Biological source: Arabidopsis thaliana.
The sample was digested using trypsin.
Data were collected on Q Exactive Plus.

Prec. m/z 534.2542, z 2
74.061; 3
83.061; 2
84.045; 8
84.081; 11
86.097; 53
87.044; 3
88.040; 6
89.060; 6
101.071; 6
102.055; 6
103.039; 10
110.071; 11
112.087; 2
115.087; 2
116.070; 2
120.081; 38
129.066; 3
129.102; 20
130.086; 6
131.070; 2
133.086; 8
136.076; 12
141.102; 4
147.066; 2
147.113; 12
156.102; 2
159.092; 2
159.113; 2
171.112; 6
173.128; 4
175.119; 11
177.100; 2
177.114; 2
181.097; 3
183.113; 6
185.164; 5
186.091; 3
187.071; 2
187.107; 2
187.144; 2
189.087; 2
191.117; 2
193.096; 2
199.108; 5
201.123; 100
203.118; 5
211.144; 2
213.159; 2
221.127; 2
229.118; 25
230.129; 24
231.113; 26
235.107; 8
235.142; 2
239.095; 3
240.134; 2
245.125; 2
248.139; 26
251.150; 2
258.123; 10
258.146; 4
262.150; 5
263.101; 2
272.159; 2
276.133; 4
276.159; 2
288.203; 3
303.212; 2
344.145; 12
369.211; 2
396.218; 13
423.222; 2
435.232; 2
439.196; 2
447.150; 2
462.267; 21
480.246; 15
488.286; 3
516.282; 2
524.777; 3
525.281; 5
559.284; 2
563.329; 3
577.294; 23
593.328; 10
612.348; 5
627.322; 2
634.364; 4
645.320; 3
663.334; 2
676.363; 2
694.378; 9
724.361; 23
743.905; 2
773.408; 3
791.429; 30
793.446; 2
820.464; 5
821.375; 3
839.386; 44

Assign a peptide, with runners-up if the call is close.
DLDFDSISR, 99%

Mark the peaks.
y1 +R at 175.119, y2 +S at 262.150, y4 +SI at 462.267, y5 +D at 577.294, y6 +F at 724.361, y7 +D at 839.386, b2 +DL at 229.118, b3 +D at 344.145, y2-NH3 at 245.125, y5-H2O at 559.284, y7-H2O at 821.375, a1 at 88.040, a2 at 201.123, DF-CO internal at 235.107, DF internal at 263.101, immonium L/I at 86.097, immonium R-NH3 at 112.087, immonium F at 120.081
Likely interfering peptide: QFPTIGFEK [z=2] - y1 at 147.113, b2 at 276.133, y3 at 423.222, y4 at 480.246, y5 at 593.328, y6 at 694.378, y7 at 791.429